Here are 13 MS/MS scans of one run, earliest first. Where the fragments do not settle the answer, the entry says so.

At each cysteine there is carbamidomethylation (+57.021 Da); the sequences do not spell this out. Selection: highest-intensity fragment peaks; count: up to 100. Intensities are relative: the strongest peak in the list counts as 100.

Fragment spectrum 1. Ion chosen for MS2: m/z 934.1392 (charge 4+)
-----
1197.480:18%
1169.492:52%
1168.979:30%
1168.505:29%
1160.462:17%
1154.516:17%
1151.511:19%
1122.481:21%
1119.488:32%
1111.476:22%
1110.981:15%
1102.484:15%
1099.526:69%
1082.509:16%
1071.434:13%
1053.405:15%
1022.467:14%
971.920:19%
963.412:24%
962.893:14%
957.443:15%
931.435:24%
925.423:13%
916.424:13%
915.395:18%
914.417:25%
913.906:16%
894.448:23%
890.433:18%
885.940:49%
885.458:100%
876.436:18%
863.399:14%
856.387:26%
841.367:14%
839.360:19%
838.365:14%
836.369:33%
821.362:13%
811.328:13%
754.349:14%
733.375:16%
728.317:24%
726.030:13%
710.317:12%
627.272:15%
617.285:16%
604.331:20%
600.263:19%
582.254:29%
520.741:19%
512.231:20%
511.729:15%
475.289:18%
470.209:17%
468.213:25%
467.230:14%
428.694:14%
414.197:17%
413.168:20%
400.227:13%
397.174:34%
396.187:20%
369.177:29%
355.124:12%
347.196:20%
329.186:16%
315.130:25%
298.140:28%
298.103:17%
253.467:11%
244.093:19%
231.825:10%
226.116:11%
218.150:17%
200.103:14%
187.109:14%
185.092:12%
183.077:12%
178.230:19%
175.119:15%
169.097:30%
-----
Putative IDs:
- QADVADQQTTELPAENGETENQS[Phospho]PAS[Phospho]EEEKEAK (prob. 0.80)
- QADVADQQTTELPAENGET[Phospho]ENQSPAS[Phospho]EEEKEAK (prob. 0.10)
Organism: Mus musculus; Measured neutral mass: 3732.528 Da
Ion assignments for the first candidate: 218.15 y2 | 347.20 y3 | 475.29 y4 | 604.33 y5 | 733.38 y6 | 200.10 b2 | 315.13 b3 | 414.20 b4 | 600.26 b6 | 728.32 b7 | 856.39 b8 | 957.44 b9 | 329.19 y3-H2O | 931.44 y8-H3PO4 | 1099.53 y10-H3PO4 | 962.89 y17-H3PO4 2+ | 183.08 b2-NH3 | 298.10 b3-NH3 | 396.19 b4-H2O | 397.17 b4-NH3 | 467.23 b5-H2O | 468.21 b5-NH3 | 582.25 b6-H2O | 710.32 b7-H2O | 838.37 b8-H2O | 839.36 b8-NH3 | 1169.49 b11-H2O | 298.14 internal PAE

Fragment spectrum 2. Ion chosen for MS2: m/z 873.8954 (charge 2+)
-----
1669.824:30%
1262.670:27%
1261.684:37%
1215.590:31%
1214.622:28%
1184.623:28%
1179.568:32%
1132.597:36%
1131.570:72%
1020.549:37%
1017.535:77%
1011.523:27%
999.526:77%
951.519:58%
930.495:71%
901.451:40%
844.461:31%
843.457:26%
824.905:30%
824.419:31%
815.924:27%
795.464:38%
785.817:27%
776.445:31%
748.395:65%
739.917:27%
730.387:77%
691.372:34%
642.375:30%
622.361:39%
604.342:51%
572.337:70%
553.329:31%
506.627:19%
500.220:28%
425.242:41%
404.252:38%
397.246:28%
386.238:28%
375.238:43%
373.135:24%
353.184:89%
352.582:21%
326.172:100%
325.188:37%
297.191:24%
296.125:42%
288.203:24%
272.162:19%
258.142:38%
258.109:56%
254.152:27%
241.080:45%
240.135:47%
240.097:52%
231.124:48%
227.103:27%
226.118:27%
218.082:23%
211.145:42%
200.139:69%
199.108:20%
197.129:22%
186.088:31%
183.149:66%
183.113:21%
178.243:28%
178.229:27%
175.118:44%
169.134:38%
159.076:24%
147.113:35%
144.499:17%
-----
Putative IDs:
- EQLM[Oxidation]NSS[Phospho]LGSGTASLR (prob. 0.90)
- EQLM[Oxidation]NS[Phospho]SLGSGTASLR (prob. 0.05)
Precursor error: +6.1 ppm; Intensity explained: 33%; Backbone bonds with an ion: 7 of 15; Organism: Mus musculus; Measured neutral mass: 1745.776 Da
Ion assignments for the first candidate: 175.12 y1 | 288.20 y2 | 375.24 y3 | 604.34 y6 | 691.37 y7 | 748.40 y8 | 258.11 b2 | 730.39 y8-H2O | 844.46 y9-NH3 | 930.50 y10-H3PO4 | 1017.54 y11-H3PO4 | 1131.57 y12-H3PO4 | 240.10 b2-H2O | 241.08 b2-NH3 | 353.18 b3-H2O | 500.22 b4-H2O | 824.91 parent-H3PO4 2+ | 254.15 internal ASL-H2O | 272.16 internal ASL

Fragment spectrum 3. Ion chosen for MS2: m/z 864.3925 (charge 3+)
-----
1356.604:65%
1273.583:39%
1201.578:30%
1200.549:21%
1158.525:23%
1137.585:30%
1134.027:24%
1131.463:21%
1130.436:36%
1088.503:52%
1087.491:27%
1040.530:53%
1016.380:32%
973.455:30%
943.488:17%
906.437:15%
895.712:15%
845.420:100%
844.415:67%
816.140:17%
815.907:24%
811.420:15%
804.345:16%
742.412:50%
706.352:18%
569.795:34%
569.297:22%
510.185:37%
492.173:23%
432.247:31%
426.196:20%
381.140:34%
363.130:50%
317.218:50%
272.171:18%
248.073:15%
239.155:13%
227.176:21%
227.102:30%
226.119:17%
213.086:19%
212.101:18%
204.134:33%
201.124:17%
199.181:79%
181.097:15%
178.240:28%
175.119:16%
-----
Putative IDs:
- LLNSTNRDDEDT[Phospho]PPNSPNVDLGK (prob. 0.45)
- LLNS[Phospho]TNRDDEDTPPNSPNVDLGK (prob. 0.30)
- LLNST[Phospho]NRDDEDTPPNSPNVDLGK (prob. 0.15)
Organism: Mus musculus; Measured neutral mass: 2590.156 Da
Ion assignments for the first candidate: 204.13 y2 | 317.22 y3 | 432.25 y4 | 742.41 y7 | 943.49 y9 | 1040.53 y10 | 1137.59 y11 | 569.30 y11 2+ | 227.18 b2 | 1158.53 b10 | 1273.58 b11 | 811.42 y8-H2O | 1134.03 y21-H3PO4 2+ | 1356.60 b12-H3PO4 | 199.18 a2 | 426.20 internal PNVD

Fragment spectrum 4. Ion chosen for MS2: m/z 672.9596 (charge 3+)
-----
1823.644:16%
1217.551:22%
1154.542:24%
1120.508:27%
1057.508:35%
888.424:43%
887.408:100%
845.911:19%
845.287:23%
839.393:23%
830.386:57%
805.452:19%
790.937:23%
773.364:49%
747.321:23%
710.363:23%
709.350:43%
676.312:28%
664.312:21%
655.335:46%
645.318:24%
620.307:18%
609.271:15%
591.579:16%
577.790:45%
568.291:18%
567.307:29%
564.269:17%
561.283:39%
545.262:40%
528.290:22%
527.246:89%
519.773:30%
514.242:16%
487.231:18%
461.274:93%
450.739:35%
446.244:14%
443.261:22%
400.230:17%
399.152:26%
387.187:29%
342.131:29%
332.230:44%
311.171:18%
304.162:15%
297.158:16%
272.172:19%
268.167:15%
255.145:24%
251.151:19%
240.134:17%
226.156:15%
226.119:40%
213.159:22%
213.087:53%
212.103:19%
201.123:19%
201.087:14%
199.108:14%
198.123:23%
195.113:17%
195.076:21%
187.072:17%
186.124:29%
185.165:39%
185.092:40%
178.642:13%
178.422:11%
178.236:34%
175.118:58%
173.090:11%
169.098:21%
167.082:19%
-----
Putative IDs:
- ARSSS[Phospho]LT[Phospho]PGLGGPDSMAPR (prob. 0.20)
- ARSS[Phospho]S[Phospho]LTPGLGGPDSMAPR (prob. 0.20)
- ARSS[Phospho]SLT[Phospho]PGLGGPDSMAPR (prob. 0.15)
- ARS[Phospho]SS[Phospho]LTPGLGGPDSMAPR (prob. 0.15)
Measured neutral mass: 2015.857 Da
Ion assignments for the first candidate: 175.12 y1 | 272.17 y2 | 561.28 y5 | 676.31 y6 | 773.36 y7 | 387.19 y7 2+ | 830.39 y8 | 887.41 y9 | 1057.51 y11 | 577.79 y12 2+ | 255.15 y2-NH3 | 845.29 b7-H2O | 545.26 b11-H3PO4 2+ | 212.10 internal GGP | 268.17 internal PGL

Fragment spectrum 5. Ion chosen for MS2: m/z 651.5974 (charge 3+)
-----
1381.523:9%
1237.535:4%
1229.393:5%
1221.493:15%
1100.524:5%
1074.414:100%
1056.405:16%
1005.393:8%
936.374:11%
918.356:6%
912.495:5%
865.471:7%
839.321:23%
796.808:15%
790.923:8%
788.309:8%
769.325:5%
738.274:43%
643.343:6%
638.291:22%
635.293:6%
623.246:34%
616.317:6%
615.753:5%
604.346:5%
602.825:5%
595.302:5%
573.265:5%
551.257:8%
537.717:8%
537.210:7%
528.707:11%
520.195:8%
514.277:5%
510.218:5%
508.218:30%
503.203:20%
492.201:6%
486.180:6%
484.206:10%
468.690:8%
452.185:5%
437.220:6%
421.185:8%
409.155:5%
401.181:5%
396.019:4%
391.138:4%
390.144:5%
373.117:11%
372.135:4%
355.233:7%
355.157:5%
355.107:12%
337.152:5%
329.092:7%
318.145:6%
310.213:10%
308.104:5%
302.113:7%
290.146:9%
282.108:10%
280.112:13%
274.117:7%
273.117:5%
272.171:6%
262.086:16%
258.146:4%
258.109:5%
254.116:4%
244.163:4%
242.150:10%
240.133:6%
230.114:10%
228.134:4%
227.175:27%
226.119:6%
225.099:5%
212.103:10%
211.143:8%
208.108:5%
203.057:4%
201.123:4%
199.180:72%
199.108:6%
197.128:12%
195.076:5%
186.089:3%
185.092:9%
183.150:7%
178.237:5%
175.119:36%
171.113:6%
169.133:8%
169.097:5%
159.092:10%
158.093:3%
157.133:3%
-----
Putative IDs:
- LLQTCFSS[Phospho]PTDDSMDR (prob. 0.98)
Precursor error: +0.6 ppm; Intensity explained: 37%; Backbone bonds with an ion: 11 of 15; Organism: Mus musculus; Measured neutral mass: 1951.770 Da
Ion assignments: 175.12 y1 | 290.15 y2 | 421.19 y3 | 508.22 y4 | 623.25 y5 | 738.27 y6 | 839.32 y7 | 936.37 y8 | 468.69 y8 2+ | 227.18 b2 | 355.23 b3 | 616.32 b5 | 158.09 y1-NH3 | 273.12 y2-NH3 | 918.36 y8-H2O | 1005.39 y9-H3PO4 | 503.20 y9-H3PO4 2+ | 199.18 a2 | 372.14 internal QTC-H2O | 390.14 internal QTC | 409.16 internal TCF | 537.21 internal QTCF

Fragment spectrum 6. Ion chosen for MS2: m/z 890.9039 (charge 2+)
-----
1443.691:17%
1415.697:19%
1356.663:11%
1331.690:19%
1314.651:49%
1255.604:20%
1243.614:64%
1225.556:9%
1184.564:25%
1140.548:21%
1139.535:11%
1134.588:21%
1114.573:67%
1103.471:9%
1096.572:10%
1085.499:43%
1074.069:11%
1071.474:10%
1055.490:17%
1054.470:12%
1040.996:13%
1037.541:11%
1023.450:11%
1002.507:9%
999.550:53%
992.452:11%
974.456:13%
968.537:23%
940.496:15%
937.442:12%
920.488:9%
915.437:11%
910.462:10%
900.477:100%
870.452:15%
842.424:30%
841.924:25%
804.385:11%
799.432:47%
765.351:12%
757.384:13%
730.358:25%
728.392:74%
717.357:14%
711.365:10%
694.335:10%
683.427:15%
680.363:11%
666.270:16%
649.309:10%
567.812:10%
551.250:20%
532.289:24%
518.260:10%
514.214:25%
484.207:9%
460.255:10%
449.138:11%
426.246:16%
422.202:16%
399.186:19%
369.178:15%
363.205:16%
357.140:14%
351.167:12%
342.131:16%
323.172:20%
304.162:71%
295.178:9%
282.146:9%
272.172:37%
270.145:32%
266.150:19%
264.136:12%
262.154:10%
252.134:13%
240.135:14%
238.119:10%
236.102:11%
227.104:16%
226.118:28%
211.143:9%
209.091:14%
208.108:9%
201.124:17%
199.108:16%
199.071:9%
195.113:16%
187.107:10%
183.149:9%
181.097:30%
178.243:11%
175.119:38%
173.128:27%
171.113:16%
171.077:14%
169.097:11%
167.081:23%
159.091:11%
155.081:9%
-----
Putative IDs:
- ST[Phospho]PTAEDVTAPLVDER (prob. 0.65)
- S[Phospho]TPTAEDVTAPLVDER (prob. 0.30)
Organism: Mus musculus; Measured neutral mass: 1779.793 Da
Ion assignments for the first candidate: 175.12 y1 | 304.16 y2 | 518.26 y4 | 728.39 y6 | 799.43 y7 | 900.48 y8 | 999.55 y9 | 1114.57 y10 | 1243.61 y11 | 1314.65 y12 | 1415.70 y13 | 711.37 y6-NH3 | 171.08 b2-H3PO4 | 369.18 b4-H3PO4 | 449.14 b4-H2O | 252.13 internal PTA-H2O | 270.15 internal PTA | 399.19 internal PTAE | 514.21 internal PTAED

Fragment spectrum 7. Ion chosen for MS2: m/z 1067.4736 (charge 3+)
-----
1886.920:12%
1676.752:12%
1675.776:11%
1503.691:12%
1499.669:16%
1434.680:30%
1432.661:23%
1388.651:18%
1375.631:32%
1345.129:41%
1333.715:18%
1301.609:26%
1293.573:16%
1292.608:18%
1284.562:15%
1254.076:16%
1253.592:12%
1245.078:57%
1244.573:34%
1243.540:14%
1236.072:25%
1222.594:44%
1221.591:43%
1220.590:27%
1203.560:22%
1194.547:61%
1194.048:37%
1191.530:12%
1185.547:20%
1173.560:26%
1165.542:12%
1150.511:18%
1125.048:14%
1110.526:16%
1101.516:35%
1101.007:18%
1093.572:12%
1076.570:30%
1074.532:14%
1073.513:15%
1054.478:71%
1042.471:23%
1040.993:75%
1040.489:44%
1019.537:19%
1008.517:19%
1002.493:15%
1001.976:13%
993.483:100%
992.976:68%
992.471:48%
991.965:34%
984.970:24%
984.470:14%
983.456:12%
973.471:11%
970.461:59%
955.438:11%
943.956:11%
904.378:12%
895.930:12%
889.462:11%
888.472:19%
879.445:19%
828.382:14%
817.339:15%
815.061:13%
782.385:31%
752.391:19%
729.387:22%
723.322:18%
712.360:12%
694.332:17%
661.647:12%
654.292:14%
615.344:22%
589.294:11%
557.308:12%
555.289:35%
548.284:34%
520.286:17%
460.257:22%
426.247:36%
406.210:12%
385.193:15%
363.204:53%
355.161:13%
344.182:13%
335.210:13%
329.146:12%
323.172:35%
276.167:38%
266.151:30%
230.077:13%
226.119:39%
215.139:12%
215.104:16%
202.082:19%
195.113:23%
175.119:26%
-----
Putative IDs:
- VDNSSLTGESEPQTRS[Phospho]PDFTNENPLETR (prob. 0.80)
- VDNSSLTGESEPQT[Phospho]RSPDFTNENPLETR (prob. 0.10)
Organism: Mus musculus; Measured neutral mass: 3199.399 Da
Ion assignments for the first candidate: 175.12 y1 | 276.17 y2 | 615.34 y5 | 729.39 y6 | 1073.51 y9 | 1220.59 y10 | 1432.66 y12 | 215.10 b2 | 329.15 b3 | 712.36 y6-NH3 | 955.44 y8-NH3 | 1203.56 y10-NH3 | 943.96 y16-H3PO4 2+ | 992.47 y17-H3PO4 2+ | 1284.56 y22-NH3 2+ | 992.98 y17-H3PO4 2+ isotope | 993.48 y17-H3PO4 2+ 2nd isotope

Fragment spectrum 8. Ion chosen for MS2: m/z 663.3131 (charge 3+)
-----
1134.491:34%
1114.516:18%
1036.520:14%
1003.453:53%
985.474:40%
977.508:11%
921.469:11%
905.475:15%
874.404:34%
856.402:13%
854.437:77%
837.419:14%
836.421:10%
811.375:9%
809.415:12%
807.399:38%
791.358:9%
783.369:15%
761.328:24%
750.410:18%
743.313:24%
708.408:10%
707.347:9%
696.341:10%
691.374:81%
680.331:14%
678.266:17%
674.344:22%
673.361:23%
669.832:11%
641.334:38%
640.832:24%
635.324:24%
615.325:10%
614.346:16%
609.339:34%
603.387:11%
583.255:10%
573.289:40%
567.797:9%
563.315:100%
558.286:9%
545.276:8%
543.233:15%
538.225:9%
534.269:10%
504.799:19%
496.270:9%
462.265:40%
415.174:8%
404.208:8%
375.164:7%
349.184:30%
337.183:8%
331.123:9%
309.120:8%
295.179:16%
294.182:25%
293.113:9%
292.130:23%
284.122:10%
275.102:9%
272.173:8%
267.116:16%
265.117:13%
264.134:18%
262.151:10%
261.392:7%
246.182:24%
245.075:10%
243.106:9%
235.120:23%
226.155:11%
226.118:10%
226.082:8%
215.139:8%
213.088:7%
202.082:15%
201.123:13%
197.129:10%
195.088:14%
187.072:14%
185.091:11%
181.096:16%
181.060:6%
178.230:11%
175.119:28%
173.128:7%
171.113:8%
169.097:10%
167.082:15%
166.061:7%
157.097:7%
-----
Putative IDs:
- KPS[Phospho]PPSSLEMYQTLSSR (prob. 0.95)
Precursor error: +2.7 ppm; Intensity explained: 52%; Backbone bonds with an ion: 11 of 16; Organism: Mus musculus; Measured neutral mass: 1986.917 Da
Ion assignments: 175.12 y1 | 262.15 y2 | 349.18 y3 | 462.27 y4 | 563.32 y5 | 691.37 y6 | 854.44 y7 | 985.47 y8 | 1114.52 y9 | 226.16 b2 | 761.33 b7 | 874.40 b8 | 1003.45 b9 | 1134.49 b10 | 673.36 y6-H2O | 674.34 y6-NH3 | 337.18 y6-H2O 2+ | 836.42 y7-H2O | 837.42 y7-NH3 | 295.18 b3-H3PO4 | 743.31 b7-H2O | 856.40 b8-H2O | 905.48 b9-H3PO4 | 1036.52 b10-H3PO4 | 811.38 b14-H2O 2+ | 157.10 internal PS-CO | 167.08 internal PS-H2O | 173.13 internal SL-CO | 185.09 internal PS | 197.13 internal TL-H2O | 201.12 internal SL | 215.14 internal TL | 264.13 internal YQ-CO | 292.13 internal YQ

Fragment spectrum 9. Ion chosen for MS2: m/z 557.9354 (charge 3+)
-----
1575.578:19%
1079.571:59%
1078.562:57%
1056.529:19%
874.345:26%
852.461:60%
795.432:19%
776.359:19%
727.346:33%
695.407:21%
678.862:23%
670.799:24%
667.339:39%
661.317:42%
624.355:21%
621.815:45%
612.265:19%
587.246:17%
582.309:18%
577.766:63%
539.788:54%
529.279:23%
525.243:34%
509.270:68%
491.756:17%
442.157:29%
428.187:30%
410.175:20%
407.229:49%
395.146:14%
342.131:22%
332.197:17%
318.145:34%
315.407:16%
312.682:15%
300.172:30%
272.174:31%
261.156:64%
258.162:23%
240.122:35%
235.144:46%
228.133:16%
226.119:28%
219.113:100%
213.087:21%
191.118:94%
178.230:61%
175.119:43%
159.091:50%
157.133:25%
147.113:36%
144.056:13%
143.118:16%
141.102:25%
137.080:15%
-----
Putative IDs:
- FALWVGRT[Phospho]PTSDNK (prob. 0.85)
Precursor error: +1.6 ppm; Intensity explained: 34%; Backbone bonds with an ion: 6 of 13; Organism: Mus musculus; Measured neutral mass: 1670.784 Da
Ion assignments: 147.11 y1 | 261.16 y2 | 661.32 y6 | 577.77 y10 2+ | 670.80 y11 2+ | 727.35 y12 2+ | 219.11 b2 | 332.20 b3 | 621.82 y11-H3PO4 2+ | 407.23 b7-NH3 2+ | 191.12 a2 | 395.15 internal GRT[Phospho] | 159.09 imm. W

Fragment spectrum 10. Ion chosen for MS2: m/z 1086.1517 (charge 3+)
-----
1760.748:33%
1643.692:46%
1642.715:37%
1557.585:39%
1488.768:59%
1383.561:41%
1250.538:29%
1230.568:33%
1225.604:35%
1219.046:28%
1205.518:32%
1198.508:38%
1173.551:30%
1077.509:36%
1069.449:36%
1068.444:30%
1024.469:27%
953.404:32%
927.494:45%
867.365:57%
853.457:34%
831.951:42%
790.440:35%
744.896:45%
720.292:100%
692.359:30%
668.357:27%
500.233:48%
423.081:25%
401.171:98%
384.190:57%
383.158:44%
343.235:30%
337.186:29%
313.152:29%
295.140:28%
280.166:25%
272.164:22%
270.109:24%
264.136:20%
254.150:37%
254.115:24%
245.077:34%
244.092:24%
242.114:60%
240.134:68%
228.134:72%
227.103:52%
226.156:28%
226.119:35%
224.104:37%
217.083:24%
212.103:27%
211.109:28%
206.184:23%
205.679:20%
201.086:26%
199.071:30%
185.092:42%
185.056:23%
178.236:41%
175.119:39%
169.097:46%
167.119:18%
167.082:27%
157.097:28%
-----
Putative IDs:
- REDGFDFSNEADSSIPGS[Phospho]PIQHGSTDLGIK (prob. 0.85)
Precursor error: -0.8 ppm; Intensity explained: 24%; Backbone bonds with an ion: 8 of 29; Organism: Mus musculus; Measured neutral mass: 3255.433 Da
Ion assignments: 790.44 y8 | 927.49 y9 | 401.17 b3 | 720.29 b6 | 867.37 b7 | 1068.44 b9 | 1383.56 b12 | 1557.59 b14 | 1488.77 y15-H3PO4 | 744.90 y15-H3PO4 2+ | 1069.45 b9 isotope

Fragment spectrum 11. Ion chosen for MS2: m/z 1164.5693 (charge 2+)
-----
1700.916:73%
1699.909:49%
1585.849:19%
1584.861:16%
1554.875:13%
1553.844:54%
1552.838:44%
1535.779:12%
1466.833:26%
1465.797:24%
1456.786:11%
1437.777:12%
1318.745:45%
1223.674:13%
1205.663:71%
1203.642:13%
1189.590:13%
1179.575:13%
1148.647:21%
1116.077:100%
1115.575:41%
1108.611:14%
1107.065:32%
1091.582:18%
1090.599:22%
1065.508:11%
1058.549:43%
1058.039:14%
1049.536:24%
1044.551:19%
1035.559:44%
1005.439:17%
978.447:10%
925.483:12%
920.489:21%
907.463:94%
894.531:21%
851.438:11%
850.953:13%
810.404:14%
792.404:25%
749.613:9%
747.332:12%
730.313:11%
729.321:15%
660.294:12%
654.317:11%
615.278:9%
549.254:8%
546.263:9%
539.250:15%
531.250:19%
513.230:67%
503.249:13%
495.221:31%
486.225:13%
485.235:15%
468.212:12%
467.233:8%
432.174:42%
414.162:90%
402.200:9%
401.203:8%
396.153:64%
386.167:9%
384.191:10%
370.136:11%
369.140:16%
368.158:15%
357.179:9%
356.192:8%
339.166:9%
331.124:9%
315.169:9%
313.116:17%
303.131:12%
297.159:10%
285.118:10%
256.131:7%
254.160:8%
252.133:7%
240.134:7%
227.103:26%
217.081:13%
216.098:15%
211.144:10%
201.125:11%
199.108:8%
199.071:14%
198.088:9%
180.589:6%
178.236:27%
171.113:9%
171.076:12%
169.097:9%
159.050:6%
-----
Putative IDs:
- ESNTVFSFLGLKPRPAS[Phospho]TAEP (prob. 0.65)
- ESNTVFSFLGLKPRPAST[Phospho]AEP (prob. 0.35)
Organism: Mus musculus; Measured neutral mass: 2327.124 Da
Ion assignments for the first candidate: 1005.44 y9 | 217.08 b2 | 331.12 b3 | 432.17 b4 | 227.10 y2-H2O | 486.23 y5-H3PO4 | 654.32 y7-H3PO4 | 810.40 y8-H3PO4 | 907.46 y9-H3PO4 | 1035.56 y10-H3PO4 | 1148.65 y11-H3PO4 | 1205.66 y12-H3PO4 | 1318.75 y13-H3PO4 | 1465.80 y14-H3PO4 | 1552.84 y15-H3PO4 | 1699.91 y16-H3PO4 | 199.07 b2-H2O | 313.12 b3-H2O | 414.16 b4-H2O | 513.23 b5-H2O | 660.29 b6-H2O | 747.33 b7-H2O | 1058.04 b20-H3PO4 2+ | 303.13 a3 | 1115.58 parent-H3PO4 2+ | 169.10 internal PA | 171.11 internal LG | 198.09 internal NT-H2O | 201.13 internal TV | 216.10 internal NT | 254.16 internal PR | 402.20 internal SNTV | 1116.08 parent-H3PO4 2+ isotope | 1553.84 y15-H3PO4 isotope | 1700.92 y16-H3PO4 isotope

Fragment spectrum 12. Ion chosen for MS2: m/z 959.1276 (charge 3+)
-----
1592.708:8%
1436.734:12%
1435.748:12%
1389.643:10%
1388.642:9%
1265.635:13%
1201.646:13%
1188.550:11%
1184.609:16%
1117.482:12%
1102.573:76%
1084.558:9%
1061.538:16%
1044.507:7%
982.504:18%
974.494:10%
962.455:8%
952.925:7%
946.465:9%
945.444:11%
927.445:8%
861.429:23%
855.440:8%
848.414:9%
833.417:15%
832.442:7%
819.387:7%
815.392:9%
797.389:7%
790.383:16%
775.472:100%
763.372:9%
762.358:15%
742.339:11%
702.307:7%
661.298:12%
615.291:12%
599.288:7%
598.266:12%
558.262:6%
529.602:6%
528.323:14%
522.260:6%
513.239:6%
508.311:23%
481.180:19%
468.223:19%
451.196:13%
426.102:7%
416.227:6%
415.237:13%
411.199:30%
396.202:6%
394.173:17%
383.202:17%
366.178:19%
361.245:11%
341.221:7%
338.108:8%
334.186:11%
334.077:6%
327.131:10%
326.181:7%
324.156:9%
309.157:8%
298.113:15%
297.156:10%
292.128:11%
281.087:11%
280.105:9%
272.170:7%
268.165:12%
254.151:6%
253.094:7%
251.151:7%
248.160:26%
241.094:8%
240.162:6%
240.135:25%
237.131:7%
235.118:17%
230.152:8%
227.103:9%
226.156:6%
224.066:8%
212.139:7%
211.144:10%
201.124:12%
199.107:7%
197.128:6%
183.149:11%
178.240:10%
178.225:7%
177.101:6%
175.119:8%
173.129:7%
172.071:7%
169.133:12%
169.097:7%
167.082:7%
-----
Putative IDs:
- GNS[Phospho]GLGFSIAGGIDNPHVPDDPGIFITK (prob. 0.85)
- GNSGLGFS[Phospho]IAGGIDNPHVPDDPGIFITK (prob. 0.15)
Precursor error: +0.7 ppm; Intensity explained: 39%; Backbone bonds with an ion: 9 of 27; Organism: Mus musculus; Measured neutral mass: 2874.361 Da
Ion assignments for the first candidate: 248.16 y2 | 361.25 y3 | 508.31 y4 | 775.47 y7 | 1102.57 y10 | 1201.65 y11 | 1435.75 y13 | 946.47 y18 2+ | 172.07 b2 | 230.15 y2-H2O | 1084.56 y10-H2O | 1184.61 y11-NH3 | 241.09 b3-H3PO4 | 298.11 b4-H3PO4 | 411.20 b5-H3PO4 | 468.22 b6-H3PO4 | 615.29 b7-H3PO4 | 702.31 b8-H3PO4 | 815.39 b9-H3PO4 | 1265.64 b26-H3PO4 2+ | 268.17 internal PGI | 292.13 internal GFS | 327.13 internal DNP | 334.19 internal PHV | 338.11 internal S[Phospho]GL

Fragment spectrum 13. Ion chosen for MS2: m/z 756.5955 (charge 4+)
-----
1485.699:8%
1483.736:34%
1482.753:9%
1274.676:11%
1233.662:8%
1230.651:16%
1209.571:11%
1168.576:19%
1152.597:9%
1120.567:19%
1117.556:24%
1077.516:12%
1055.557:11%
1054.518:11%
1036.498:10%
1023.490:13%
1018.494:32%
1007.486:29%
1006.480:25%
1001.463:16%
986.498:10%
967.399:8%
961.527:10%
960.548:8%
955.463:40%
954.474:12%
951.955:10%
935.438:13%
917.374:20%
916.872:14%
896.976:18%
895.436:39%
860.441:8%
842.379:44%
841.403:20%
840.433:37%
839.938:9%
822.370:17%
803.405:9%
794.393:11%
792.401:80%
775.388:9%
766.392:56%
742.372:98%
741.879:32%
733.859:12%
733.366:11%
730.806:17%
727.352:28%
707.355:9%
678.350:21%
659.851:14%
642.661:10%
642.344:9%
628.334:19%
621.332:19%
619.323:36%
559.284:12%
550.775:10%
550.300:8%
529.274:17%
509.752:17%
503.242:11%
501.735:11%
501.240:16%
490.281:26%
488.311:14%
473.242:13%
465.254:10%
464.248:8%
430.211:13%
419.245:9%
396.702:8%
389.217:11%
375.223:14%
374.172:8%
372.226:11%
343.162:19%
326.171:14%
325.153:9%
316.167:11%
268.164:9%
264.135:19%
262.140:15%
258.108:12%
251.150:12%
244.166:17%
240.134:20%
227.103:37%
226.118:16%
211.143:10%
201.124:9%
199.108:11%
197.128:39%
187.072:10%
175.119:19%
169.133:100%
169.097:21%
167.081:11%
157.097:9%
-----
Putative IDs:
- SPGTPAGEGSGS[Phospho]PPKWQIGEQEFEALMR (prob. 0.45)
- S[Phospho]PGTPAGEGSGSPPKWQIGEQEFEALMR (prob. 0.25)
- SPGTPAGEGS[Phospho]GSPPKWQIGEQEFEALMR (prob. 0.15)
Organism: Mus musculus; Measured neutral mass: 3022.353 Da
Ion assignments for the first candidate: 175.12 y1 | 419.25 y3 | 490.28 y4 | 619.32 y5 | 766.39 y6 | 895.44 y7 | 1023.49 y8 | 343.16 b4 | 503.24 y8-H2O 2+ | 167.08 b2-H2O | 325.15 b4-H2O | 951.96 b20-H3PO4 2+ | 157.10 a2

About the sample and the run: The origin of the sample is Mus musculus. Digestion enzyme: trypsin. Peptides were fragmented with HCD and the spectra were recorded on Orbitrap Fusion Lumos.